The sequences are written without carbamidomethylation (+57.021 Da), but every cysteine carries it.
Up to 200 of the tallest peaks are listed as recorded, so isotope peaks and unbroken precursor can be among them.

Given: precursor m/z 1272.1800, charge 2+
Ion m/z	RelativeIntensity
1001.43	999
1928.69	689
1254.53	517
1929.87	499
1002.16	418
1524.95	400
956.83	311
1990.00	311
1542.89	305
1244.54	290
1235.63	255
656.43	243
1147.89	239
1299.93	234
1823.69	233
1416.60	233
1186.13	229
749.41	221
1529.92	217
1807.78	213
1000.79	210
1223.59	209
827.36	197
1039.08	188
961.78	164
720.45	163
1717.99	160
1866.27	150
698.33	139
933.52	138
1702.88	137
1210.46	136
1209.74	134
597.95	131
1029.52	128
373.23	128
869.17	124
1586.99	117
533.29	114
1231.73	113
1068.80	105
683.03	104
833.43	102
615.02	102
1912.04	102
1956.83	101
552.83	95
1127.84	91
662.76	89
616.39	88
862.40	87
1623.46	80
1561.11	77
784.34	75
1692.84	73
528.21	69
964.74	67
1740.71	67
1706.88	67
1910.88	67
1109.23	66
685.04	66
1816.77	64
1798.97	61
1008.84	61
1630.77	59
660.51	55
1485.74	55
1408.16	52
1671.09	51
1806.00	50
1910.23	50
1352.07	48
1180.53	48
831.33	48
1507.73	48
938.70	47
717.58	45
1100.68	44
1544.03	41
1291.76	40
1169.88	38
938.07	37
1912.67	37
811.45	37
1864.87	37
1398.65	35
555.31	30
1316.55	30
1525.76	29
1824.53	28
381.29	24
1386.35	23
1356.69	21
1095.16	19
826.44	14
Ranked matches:
1. QLLLFPNSTIGDSGVPALPSLTM[Oxidation]R, probability 99%
Mods: oxidation on M23
Molecular formula: C113H187N29O35S
Monoisotopic mass: 2542.3465 Da
Precursor mass error: -0.4 ppm
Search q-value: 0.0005
From protein: RAF proto-oncogene serine/threonine-protein kinase (RAF1, P04049)
Location: 192-215
Species: Homo sapiens
Precursor neutral mass: 2542.345 Da
Stretches of unproven order: Q1-F5, P6-N7, G11-D12, S13-G14, P16-A17, P19-R24
Fragment assignments: 1001.43 = y9+, 1928.69 = y19+, 1929.87 = y19+ isotope, 1990.00 = b20-H2O+, 1542.89 = b15+, 1244.54 = y12+, 1823.69 = b18+, 1416.60 = y14+, 1529.92 = y15+, 720.45 = y6+, 1717.99 = y17+, 1029.52 = y20-H2O++, 833.43 = y7+, 1692.84 = b17-H2O+, 1910.88 = y19-H2O+, 1630.77 = y16+, 1806.00 = b18-H2O+, 1100.68 = y10+, 1544.03 = b15+ isotope, 1398.65 = y14-H2O+, 1824.53 = b18+ isotope, 826.44 = b7+

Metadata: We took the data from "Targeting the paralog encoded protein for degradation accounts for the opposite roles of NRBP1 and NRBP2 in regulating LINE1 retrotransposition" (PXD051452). Species of origin: Homo sapiens. Conditions of this sample: strain: MCF-7; material: cells; extract: immunoprecipitate, in-gel trypsin digest. Peptides were generated by digestion with trypsin. Fragment tolerance: 0.5 m/z.